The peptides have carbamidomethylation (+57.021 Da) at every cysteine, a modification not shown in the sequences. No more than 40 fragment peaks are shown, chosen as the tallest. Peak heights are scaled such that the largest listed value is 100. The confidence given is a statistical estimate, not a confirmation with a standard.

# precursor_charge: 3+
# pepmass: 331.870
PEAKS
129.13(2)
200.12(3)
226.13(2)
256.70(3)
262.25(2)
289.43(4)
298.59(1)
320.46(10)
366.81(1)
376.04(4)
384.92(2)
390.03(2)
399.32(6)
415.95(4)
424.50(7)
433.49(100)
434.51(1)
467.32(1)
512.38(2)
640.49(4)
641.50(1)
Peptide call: KPQKIHSR
Probability correct: 0.99
Other candidates: none
Modified residues: none | Bonds covered: 5 of 7 | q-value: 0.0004 | Observed mass: 992.588 Da | Stretches of unproven order: P2-Q3, S7-R8
Annotated peaks:
262.25 y2 +SR
399.32 y3 +H
200.12 y3 2+
512.38 y4 +I
256.70 y4 2+
640.49 y5 +K
320.46 y5 2+
433.49 y7 2+ +PQ
424.50 y7-H2O 2+
641.50 y5 isotope

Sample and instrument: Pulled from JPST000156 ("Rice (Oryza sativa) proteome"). The sample is from Oryza sativa. Experimental condition: material: undifferentiated cultured cells; extract: tryptic digest. The digesting enzyme was trypsin. Which instrument? LTQ Orbitrap. Fragment masses are of low resolution, good to about 0.5 m/z.